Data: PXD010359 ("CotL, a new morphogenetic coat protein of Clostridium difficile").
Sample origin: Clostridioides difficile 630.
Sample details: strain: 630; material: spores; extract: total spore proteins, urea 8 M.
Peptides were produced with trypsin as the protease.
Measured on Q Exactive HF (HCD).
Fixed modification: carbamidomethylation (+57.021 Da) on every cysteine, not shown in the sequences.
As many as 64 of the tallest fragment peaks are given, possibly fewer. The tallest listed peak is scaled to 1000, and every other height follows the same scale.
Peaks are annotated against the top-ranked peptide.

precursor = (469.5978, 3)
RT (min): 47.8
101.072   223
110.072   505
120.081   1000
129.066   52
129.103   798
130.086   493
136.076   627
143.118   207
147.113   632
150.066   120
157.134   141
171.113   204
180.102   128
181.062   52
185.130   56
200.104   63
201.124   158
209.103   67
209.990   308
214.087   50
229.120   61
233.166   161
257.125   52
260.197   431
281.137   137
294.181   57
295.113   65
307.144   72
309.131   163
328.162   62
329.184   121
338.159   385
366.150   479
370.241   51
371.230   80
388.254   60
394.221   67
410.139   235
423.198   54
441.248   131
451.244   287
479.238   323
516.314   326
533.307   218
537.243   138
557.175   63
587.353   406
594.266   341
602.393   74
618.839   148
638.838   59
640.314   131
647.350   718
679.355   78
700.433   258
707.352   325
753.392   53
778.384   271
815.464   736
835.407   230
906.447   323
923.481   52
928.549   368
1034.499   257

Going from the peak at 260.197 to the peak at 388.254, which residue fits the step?
The observed gap, 128.057, agrees with the residue mass of glutamine (Q), 128.059.

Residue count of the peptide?
Its length is 15 residues.

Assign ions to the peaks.
y1 +K (147.11), y2 +L (260.20), y3 +Q (388.25), y5 +GA (516.31), y6 +A (587.35), y6²⁺ (294.18), y7 +I (700.43), y8 +D (815.46), y9 +I (928.55), y10²⁺ +H (533.31), y13²⁺ +GGG (618.84), y14²⁺ +G (647.35), b2 +LG (171.11), b6 (479.24), b8 +ID (707.35), y1-H2O (129.10), y1-NH3 (130.09), y3-NH3 (371.23), y14-NH3²⁺ (638.84), a2 (143.12), a6 (451.24), a8 (679.36), internal AG (129.07), internal IA-CO (157.13), internal IA (185.13), internal AQ (200.10), internal ID-CO (201.12), internal ID (229.12), internal GAQ (257.13), internal GGGH (309.13), internal AGAQ (328.16), internal GHID (423.20), Imm-Q (101.07), Imm-H (110.07)

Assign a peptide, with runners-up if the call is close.
LGGGGHIDIAGAQLK
Estimated confidence: 0.99
Alternatives: none close

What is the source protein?
Cyclic-di-AMP phosphodiesterase (CD630_36590, Q181R1), residues 627 to 641.

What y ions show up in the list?
y1, y2, y3, y5, y6, y7, y8, y9, y10, y13 and y14.